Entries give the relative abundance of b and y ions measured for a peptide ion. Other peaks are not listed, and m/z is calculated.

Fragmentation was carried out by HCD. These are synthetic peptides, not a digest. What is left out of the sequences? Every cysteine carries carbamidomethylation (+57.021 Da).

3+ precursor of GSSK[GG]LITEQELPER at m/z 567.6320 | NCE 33
145.061 50 b2
175.119 190 y1
201.111 110 y3++
257.653 40 y4++
304.162 50 y2
386.203 30 y6++
401.214 999 y3
474.231 50 b4
501.249 10 y8++
514.298 549 y4
587.315 200 b5
643.341 619 y5
700.399 210 b6
735.402 20 y11++
771.400 480 y6
801.446 80 b7
900.442 190 y7
930.489 50 b8
1001.490 240 y8
1058.548 10 b9
1114.574 70 y9
1187.590 20 b10
1227.658 40 y10

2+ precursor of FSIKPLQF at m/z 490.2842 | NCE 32
166.086 999 y1
235.108 430 b2
294.145 180 y2
476.287 50 b4
504.282 549 y4
573.340 60 b5
632.377 250 y5
686.424 270 b6
745.461 140 y6
814.482 130 b7
832.493 240 y7

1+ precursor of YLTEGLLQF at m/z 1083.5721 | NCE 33
277.155 660 b2
294.145 677 y2
378.202 483 b3
407.229 258 y3
507.245 177 b4
564.266 967 b5
677.350 999 b6
790.435 338 b7

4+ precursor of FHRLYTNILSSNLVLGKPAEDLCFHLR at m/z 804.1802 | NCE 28
175.119 238 y1
285.135 48 b2
288.203 95 y2
466.741 571 b7++
523.283 999 b8++
572.330 48 y4
579.825 476 b9++
623.341 190 b10++
629.306 285 y10++
657.016 48 y17+++
686.026 48 y18+++
717.383 48 b5
721.864 428 y12++
723.878 238 b12++
732.361 143 y5
778.406 476 y13++
780.420 428 b13++
827.940 571 y14++
829.954 190 b14++
845.445 95 y6
884.482 238 y15++
932.474 333 b7
941.504 238 y16++
960.472 95 y7
985.020 238 y17++
1028.536 666 y18++
1045.558 238 b8
1085.078 238 y19++
1089.515 48 y8
1158.642 143 b9
1257.604 571 y10
1442.721 48 y12

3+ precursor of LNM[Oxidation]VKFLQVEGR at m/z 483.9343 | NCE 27
175.119 40 y1
230.629 30 y4++
232.140 220 y2
294.659 50 y5++
301.670 30 b5++
351.201 40 y6++
361.183 420 y3
375.204 50 b6++
431.746 90 b7++
460.251 999 y4
488.782 20 y8++
495.776 50 b8++
538.317 30 y9++
545.310 30 b9++
588.310 789 y5
602.333 90 b5
611.834 30 y10++
668.856 120 y11++
701.394 190 y6
749.401 170 b6
848.462 190 y7
862.486 90 b7
990.544 40 b8

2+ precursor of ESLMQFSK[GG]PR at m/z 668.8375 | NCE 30
175.119 40 y1
217.082 130 b2
272.172 440 y2
330.166 290 b3
438.738 30 y6++
461.206 50 b4
504.258 70 y7++
514.310 150 y3
560.800 30 y8++
589.265 50 b5
601.342 639 y4
736.333 30 b6
748.410 999 y5
876.469 929 y6
1007.509 529 y7
1120.593 70 y8

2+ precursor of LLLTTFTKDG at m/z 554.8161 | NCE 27
191.066 60 y2
227.175 999 b2
319.161 120 y3
340.259 140 b3
420.209 120 y4
441.307 60 b4
441.732 60 y8++
517.300 20 b9++
567.277 150 y5
668.325 280 y6
769.373 500 y7
882.457 739 y8
995.541 90 y9

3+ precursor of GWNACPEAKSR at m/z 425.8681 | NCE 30
175.119 40 y1
231.145 20 y4++
244.108 280 b2
262.151 50 y2
344.193 290 y6++
358.151 20 b3
390.246 50 y3
424.208 260 y7++
459.727 80 y8++
461.283 130 y4
516.748 160 y9++
590.326 70 y5
687.378 999 y6
847.409 170 y7

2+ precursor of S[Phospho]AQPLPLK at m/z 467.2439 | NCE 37
147.113 240 y1
239.043 10 b2
260.197 110 y2
284.197 10 y5++
357.250 999 y3
367.101 30 b3
470.334 90 y4
567.386 310 y5

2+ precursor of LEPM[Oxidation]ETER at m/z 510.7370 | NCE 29
175.119 30 y1
243.134 120 b2
389.674 999 y6++
405.209 20 y3
534.252 60 y4
616.265 40 b5
681.287 50 y5
778.340 370 y6

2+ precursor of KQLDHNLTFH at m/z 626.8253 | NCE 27
156.077 999 y1
257.161 50 b2
303.145 290 y2
368.690 20 b6++
370.245 60 b3
384.693 10 y6++
404.193 130 y3
425.233 20 b7++
442.206 10 y7++
475.756 50 b8++
485.272 130 b4
498.749 30 y8++
517.277 60 y4
549.291 50 b9++
562.778 200 y9++
622.331 70 b5
631.320 80 y5
736.374 50 b6
768.379 190 y6
849.458 80 b7
883.406 120 y7
950.505 140 b8
996.490 240 y8
1097.574 320 b9
1124.548 70 y9

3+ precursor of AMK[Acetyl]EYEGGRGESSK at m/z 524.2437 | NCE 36
147.113 300 y1
203.085 170 b2
234.145 160 y2
321.177 220 y3
373.190 230 b3
389.196 220 y8++
453.717 140 y9++
507.241 70 y5
535.249 669 y10++
599.770 719 y11++
663.342 20 y6
684.823 999 y12++
720.363 80 y7
750.343 100 y13++
777.385 719 y8
906.428 519 y9
1069.491 659 y10
1198.533 270 y11

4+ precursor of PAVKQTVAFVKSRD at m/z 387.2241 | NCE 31
169.097 370 b2
253.140 80 y4++
262.663 30 b5++
268.166 190 b3
290.146 40 y2
302.674 110 y5++
362.721 30 b7++
376.208 230 y6++
377.178 709 y3
396.261 70 b4
398.240 50 b8++
411.727 450 y7++
426.910 170 y11+++
459.933 40 y12+++
461.261 210 y8++
483.612 190 y13+++
505.273 999 y4
511.785 280 y9++
575.814 120 y10++
604.341 420 y5
625.367 40 b6
639.862 170 y11++
751.410 240 y6
795.472 80 b8
822.447 320 y7
921.515 50 y8
1022.563 40 y9